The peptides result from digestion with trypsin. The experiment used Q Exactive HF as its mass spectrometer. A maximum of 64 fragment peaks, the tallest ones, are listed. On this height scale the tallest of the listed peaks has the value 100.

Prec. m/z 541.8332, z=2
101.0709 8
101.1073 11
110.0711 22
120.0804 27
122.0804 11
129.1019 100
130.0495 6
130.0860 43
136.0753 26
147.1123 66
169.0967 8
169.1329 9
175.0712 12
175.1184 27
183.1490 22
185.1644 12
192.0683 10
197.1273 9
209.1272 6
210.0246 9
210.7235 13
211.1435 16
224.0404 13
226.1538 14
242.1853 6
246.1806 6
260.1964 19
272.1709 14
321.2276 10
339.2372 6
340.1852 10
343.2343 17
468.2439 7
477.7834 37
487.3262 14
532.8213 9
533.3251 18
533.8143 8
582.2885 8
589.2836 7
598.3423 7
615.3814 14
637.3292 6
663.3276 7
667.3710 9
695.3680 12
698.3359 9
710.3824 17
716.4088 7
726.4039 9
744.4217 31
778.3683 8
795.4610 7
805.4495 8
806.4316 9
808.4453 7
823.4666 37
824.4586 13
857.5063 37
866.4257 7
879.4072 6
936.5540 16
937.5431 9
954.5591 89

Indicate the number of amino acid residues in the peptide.
Length: 10 residues.

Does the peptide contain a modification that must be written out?
No reportable modification.

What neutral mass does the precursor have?
The m/z less the proton mass (1.00728), all multiplied by 2, is 1081.652 Da.

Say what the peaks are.
101.07: immonium Q | 101.11: a1 | 129.10: y1-H2O | 130.09: y1-NH3 | 147.11: y1 | 183.15: PL-CO internal | 209.13: b2-NH3 | 211.14: PL internal | 226.15: b2 | 242.19: y2-H2O | 260.20: y2 | 321.23: b3-H2O | 339.24: b3 | 340.19: PLE internal | 468.24: PLEQ internal | 477.78: y9++ | 487.33: y5 | 532.82: precursor-H2O++ | 582.29: PLEQGG internal | 615.38: y6 | 710.38: b7 | 744.42: y7 | 805.45: b8-H2O | 806.43: b8-NH3 | 823.47: b8 | 857.51: y8 | 936.55: b9 | 954.56: y9

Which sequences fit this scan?
1. KPLEQGGLLK, 99%

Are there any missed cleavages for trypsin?
Zero.

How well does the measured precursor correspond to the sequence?
m/z calculated: 541.8320. Resulting error: +2.1 ppm.

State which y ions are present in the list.
y1, y2, y5, y6, y7, y8 and y9.

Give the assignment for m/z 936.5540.
m/z 936.5540, ion b9, the first 9 residues (KPLEQGGLL), charge 1+.